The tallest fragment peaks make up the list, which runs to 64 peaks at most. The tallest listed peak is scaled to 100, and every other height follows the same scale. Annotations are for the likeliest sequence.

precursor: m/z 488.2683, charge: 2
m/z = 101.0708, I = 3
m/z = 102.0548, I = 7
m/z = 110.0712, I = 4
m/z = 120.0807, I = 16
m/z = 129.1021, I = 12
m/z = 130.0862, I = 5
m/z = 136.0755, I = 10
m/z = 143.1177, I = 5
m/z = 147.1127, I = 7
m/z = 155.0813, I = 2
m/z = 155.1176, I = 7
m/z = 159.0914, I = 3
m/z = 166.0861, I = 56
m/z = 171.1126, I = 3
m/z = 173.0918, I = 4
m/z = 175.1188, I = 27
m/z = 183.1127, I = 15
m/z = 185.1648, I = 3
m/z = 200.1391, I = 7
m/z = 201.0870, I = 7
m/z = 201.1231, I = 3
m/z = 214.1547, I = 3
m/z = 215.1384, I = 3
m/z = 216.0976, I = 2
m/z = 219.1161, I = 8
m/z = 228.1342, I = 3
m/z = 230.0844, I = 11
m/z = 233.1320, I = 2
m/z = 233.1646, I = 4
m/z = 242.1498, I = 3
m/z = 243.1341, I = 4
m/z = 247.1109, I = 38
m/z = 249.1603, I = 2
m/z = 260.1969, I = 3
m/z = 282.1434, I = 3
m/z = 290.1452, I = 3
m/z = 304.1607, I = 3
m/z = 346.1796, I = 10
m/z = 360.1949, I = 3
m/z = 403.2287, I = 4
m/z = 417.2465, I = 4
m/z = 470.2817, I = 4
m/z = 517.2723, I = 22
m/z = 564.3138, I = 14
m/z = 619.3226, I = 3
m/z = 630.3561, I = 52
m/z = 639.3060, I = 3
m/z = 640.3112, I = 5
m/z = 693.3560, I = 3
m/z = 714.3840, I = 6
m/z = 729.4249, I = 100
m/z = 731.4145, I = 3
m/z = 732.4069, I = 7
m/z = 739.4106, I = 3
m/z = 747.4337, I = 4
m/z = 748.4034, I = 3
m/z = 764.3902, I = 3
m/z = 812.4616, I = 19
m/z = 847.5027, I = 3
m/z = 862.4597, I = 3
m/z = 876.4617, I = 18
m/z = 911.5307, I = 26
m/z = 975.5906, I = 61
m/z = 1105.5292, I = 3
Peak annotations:
ion	m/z
y1 +R	175.1188
y2 +D	290.1452
y3 +I	403.2287
y4 +N	517.2723
y5 +L	630.3561
y6 +V	729.4249
y7 +M[+15.9949]	876.4617
b2 +VM[+15.9949]	247.1109
b3 +V	346.1796
y7-64	812.4616
b2-64	183.1127
a2	219.1161
internal LN-28	200.1391
internal LN	228.1342
internal M[+15.9949]VL	360.1949
Leading candidate: VM[+15.9949]VLNIDR
P(correct): 99%
Explained intensity: 47%

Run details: The sample material stems from Nicotiana benthamiana. Recorded for this sample: material: leaf nuclear fractions and isolated Cajal bodies; extract: fluorescence-activated sorted nuclei and particles, crosslink reversed; method: label-free, Orbitrap Exploris 480, top20 HCD; pooled peak list. The protease here was trypsin. These are deconvoluted peaks, so an ion of higher charge, the precursor included, can appear at its 1+ m/z.